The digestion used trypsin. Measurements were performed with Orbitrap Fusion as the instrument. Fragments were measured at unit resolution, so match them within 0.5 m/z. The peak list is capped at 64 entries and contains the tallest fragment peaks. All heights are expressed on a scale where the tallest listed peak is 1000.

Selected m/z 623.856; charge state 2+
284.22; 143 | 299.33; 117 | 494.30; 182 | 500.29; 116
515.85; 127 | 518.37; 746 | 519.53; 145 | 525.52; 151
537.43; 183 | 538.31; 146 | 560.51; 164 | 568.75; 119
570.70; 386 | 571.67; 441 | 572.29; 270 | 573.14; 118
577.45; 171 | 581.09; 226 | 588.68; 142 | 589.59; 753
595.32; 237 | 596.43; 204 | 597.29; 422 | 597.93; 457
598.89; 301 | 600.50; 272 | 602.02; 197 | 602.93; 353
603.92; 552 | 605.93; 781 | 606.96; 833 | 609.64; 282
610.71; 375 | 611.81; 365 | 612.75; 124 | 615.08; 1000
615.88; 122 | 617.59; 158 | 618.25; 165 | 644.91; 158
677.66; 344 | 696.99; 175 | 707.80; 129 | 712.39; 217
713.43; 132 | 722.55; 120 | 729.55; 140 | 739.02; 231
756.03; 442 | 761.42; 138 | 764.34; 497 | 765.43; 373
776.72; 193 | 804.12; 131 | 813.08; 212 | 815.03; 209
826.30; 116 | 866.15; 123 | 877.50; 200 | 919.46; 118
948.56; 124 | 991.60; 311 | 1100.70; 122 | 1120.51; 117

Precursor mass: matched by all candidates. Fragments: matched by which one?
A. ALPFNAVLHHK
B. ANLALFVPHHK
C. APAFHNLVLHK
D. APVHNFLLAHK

B fits best. In terms of matched b and y ions, the counts are 5 for A, 11 for B, 4 for C and 5 for D.

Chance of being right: 0.99
Annotated peaks: 615.08 [prec-H2O^2]; 518.37 [y4]; 764.34 [y6]; 712.39 [b7-NH3]; 877.50 [y7]; 519.53 [y4 13C]; 284.22 [y2]; 729.55 [b7]; 713.43 [b7-NH3 13C]; 948.56 [y8]; 1100.70 [b10]; 299.33 [b3]; 826.30 [b8]; 500.29 [y4-H2O]